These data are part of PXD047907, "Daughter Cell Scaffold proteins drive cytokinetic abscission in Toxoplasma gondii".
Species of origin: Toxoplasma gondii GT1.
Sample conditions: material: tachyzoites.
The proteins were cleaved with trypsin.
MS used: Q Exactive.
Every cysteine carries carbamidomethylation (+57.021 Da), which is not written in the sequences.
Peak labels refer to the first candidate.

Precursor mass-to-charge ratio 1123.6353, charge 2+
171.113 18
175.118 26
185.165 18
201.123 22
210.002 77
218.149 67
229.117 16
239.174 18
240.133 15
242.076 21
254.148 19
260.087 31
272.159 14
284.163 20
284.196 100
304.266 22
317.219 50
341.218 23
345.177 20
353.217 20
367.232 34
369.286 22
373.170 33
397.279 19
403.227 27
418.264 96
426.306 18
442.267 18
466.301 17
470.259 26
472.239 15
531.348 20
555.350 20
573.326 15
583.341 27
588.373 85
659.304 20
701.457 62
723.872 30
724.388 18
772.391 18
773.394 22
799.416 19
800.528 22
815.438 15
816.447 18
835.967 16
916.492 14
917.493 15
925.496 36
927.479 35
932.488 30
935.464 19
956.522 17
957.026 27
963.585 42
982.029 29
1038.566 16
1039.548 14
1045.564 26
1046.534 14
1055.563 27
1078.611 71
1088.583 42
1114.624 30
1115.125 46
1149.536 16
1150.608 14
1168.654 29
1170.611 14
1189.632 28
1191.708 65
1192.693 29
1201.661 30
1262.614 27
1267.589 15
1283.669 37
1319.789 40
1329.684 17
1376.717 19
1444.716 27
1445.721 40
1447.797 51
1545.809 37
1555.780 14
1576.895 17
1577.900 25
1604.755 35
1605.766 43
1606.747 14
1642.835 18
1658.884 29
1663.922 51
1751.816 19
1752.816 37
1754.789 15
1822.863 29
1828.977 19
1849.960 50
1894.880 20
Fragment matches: b3 = 284.20, y4 = 418.26, y6 = 588.37, y10 = 1078.61, y2 = 218.15, y11 = 1191.71, y7 = 701.46, y15 = 1663.92, y17 = 1849.96, y3 = 317.22, p-NH3 2+ = 1115.13, y9 = 963.59, y12 = 1319.79, b12 = 1283.67, b14 = 1545.81, y17 2+ = 925.50, b9 = 927.48, b13 2+ = 723.87, p-H2O 2+ = 1114.62, b11 = 1168.65, b15 = 1658.88, y18 2+ = 982.03, b6 = 583.34, b18-NH3 2+ = 957.03, b10 = 1055.56, y14 13C = 1577.90, int GLLG = 341.22, a4 = 369.29, y8 = 800.53, y2-NH3 = 201.12, y5 = 531.35, a6 = 555.35, b17 = 1828.98, b8 = 799.42, int GLT-H2O = 254.15, b4 = 397.28, b2 = 171.11, b18-H2O 2+ = 956.52, y14 = 1576.90, y19 2+ = 1038.57, int LD = 229.12, y17-H2O 2+ = 916.49, int GLT = 272.16
Hits:
1) LGLLGESEQKLDYVLGLTVAK, 0.99
PTMs: none; Elemental formula: C102H172N24O32; Monoisotopic mass: 2245.2569 Da; Precursor error: -0.4 ppm; Matched intensity: 53%; Cleavages seen: 17 of 20; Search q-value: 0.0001; Taxon: Toxoplasma gondii; Order taken from the database: L1-G2, G5-E6, A20-K21